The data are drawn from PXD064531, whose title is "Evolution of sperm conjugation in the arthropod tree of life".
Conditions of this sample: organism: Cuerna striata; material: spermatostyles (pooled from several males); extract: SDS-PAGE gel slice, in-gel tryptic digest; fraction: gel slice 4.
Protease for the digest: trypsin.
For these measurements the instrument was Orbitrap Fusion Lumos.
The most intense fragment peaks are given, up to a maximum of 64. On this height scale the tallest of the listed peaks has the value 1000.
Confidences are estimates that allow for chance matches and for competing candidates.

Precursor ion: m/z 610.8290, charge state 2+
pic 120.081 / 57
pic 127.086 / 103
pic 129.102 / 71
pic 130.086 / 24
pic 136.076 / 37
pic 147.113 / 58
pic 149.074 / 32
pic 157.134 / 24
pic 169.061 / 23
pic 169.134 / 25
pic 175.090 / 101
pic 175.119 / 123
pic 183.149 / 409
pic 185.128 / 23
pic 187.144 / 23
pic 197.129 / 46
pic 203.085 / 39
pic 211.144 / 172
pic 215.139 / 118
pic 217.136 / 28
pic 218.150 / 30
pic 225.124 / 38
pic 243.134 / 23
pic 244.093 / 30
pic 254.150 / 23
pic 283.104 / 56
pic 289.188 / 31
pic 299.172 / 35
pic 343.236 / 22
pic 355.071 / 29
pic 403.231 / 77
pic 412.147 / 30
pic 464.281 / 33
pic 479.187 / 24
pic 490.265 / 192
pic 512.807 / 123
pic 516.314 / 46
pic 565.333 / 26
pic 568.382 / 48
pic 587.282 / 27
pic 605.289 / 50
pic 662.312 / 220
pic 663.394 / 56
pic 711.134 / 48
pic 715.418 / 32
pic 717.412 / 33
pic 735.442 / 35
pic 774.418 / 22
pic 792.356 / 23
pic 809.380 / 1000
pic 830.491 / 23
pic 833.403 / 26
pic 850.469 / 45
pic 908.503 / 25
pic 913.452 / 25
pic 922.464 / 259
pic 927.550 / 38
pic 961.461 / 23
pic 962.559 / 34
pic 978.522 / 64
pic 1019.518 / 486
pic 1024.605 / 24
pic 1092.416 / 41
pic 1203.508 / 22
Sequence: ELGADFTLQVK, strong, 90%
Precursor error: -1.2 ppm
Explained intensity: 10%
Bonds covered: 4 of 10
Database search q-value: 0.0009
Neutral mass: 1219.643 Da
Order not shown by the fragments: E1-L2, G3-A4, F6-V10
Fragment ions: 147.113 = y1 | 735.442 = y6 | 850.469 = y7 | 978.522 = y9 | 243.134 = b2 | 129.102 = y1-H2O | 130.086 = y1-NH3 | 225.124 = b2-H2O | 215.139 = a2 | 120.081 = F immonium